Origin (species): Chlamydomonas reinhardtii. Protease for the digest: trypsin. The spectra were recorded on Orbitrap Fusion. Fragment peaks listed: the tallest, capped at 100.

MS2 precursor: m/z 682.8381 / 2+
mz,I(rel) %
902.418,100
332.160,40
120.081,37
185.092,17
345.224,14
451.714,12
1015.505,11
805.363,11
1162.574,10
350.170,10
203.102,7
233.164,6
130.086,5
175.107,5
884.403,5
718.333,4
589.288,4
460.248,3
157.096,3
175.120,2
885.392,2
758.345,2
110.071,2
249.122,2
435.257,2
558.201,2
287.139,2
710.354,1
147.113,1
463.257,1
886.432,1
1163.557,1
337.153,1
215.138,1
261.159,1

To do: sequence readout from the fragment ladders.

The precursor's neutral mass is 1363.662 Da, given m/z 682.8381 and charge 2+.

Here is the y series, read from the C-terminus and starting from water plus a proton (19.018):
y1 175.120: +156.102 = R
y3 345.224: +170.104 = possibly A + V, or G + L/I
y4 460.248: +115.024 = D
y5 589.288: +129.040 = E
y6 718.333: +129.045 = E
y7 805.363: +87.030 = S
y8 902.418: +97.055 = P
y9 1015.505: +113.087 = L/I
y10 1162.574: +147.069 = F
From the final y ion to the full peptide (MH+): 202.09 = possibly A + M, or T + T

Stepping through the b ions from the N-terminus, beginning from a proton (1.007):
b2 203.102: +202.095 = possibly A + M, or T + T
b3 350.170: +147.068 = F
b4 463.257: +113.087 = L/I

Putting the steps together: (202.095 Da)FLPSEED(170.104 Da)R. This is not a full sequence. I and L are not distinguished.

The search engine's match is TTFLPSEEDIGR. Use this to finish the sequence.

Gap 202.095 -> TT (202.095)
Gap 170.104 -> IG (170.106)
Peptide mass: 1363.662 Da (calculated).

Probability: 99%
Identified fragments:
y8	902.42
b3-H2O	332.16
imm F	120.08
b2-H2O	185.09
y3	345.22
y8++	451.71
y9	1015.51
y7	805.36
y10	1162.57
b3	350.17
b2	203.10
internal FL-CO	233.16
a2	175.11
y8-H2O	884.40
y6	718.33
y5	589.29
y4	460.25
y1	175.12
y8-NH3	885.39
internal TF	249.12
a4	435.26
internal PSEED	558.20
b4	463.26
internal FL	261.16